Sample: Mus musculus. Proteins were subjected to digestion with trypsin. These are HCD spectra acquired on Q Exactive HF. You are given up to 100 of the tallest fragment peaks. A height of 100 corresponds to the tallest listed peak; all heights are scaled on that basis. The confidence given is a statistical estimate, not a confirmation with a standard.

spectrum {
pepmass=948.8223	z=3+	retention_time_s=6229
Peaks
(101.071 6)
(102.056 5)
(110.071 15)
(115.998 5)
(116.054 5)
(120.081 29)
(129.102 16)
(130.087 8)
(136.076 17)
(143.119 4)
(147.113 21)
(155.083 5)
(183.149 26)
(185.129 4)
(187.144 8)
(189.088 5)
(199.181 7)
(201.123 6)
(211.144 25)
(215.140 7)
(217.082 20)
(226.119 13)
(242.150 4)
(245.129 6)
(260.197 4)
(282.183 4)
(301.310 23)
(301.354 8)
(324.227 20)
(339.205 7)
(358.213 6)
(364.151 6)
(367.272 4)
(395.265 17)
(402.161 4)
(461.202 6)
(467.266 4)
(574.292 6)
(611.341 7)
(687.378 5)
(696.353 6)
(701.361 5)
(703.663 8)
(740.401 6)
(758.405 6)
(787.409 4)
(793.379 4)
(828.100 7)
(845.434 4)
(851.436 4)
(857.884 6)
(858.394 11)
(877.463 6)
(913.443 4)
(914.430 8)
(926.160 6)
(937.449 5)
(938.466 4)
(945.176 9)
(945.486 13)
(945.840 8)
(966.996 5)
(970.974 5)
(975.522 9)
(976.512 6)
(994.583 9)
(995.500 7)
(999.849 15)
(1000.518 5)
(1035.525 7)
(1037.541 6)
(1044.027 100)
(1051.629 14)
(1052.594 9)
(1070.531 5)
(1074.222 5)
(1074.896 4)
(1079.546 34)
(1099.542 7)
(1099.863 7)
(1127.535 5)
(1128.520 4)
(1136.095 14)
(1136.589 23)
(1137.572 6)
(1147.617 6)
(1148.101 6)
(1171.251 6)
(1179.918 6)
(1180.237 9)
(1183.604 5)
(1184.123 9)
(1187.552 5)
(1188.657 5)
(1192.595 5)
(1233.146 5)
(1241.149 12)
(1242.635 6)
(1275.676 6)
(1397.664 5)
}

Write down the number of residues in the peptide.
28 residues.

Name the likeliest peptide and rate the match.
SEFPILAPGGGEGEEVSHGPPQVAELLK
Probability: 0.99
Also possible: -

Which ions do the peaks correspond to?
1044.027 y21++ | 1079.546 y22++ | 120.081 immonium F | 183.149 PI-CO internal | 211.144 PI internal | 1136.589 y23++ M+1 | 147.113 y1 | 324.227 PIL internal | 217.082 b2 | 395.265 PILA internal | 129.102 y1-H2O | 110.071 immonium H | 1136.095 y23++ | 1051.629 y10 | 226.119 PQ internal | 1241.149 y25++ | 994.583 y9 | 1184.123 y24-NH3++ | 130.087 y1-NH3 | 187.144 y3++ | 995.500 y20++ | 339.205 LAPG internal | 1035.525 y21-NH3++ | 461.202 b4 | 364.151 b3 | 758.405 b7 | 358.213 FPI internal | 101.071 immonium Q | 740.401 b7-H2O | 245.129 FP internal | 1137.572 b12-H2O | 574.292 b5 | 189.088 a2 | 102.056 immonium E | 687.378 b6 | 1188.657 y11 | 966.996 y19++ | 1070.531 y22-H2O++ | 1127.535 b23-H2O++ | 1183.604 y24-H2O++ | 155.083 PG internal | 938.466 y18++ | 845.434 y16++ | 185.129 LA internal | 282.183 LAP internal | 260.197 y2

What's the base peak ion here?
m/z 1044.027 is y21++: the last 21 residues (PGGGEGEEVSHGPPQVAELLK), charge 2+.

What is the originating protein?
A-kinase anchor protein 1, mitochondrial (Akap1, O08715), residues 220 to 247.

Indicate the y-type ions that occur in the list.
y1, y2, y3, y9, y10, y11, y16, y18, y19, y20, y21, y22, y23 and y25.

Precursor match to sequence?
The deviation from the calculated m/z of 948.8187 is +3.8 ppm.